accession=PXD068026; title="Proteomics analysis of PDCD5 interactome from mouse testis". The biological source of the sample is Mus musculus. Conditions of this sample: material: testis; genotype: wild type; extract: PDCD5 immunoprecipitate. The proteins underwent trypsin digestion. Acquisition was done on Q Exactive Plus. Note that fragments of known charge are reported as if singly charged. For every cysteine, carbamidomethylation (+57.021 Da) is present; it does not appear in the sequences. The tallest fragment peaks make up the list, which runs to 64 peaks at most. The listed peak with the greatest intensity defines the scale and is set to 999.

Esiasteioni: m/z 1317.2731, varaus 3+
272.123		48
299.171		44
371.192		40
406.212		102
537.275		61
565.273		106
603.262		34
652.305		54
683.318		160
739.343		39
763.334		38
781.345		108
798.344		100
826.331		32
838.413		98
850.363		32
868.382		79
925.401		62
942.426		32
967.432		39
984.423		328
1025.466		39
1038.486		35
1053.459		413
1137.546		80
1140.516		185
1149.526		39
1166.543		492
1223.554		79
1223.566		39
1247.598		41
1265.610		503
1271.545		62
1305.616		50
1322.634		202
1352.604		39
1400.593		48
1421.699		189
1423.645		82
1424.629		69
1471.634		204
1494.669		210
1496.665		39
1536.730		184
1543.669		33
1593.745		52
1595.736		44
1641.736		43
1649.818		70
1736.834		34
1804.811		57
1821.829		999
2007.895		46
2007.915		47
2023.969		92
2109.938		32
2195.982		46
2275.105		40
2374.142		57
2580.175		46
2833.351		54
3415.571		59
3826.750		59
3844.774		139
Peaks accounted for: -
Match: no reliable match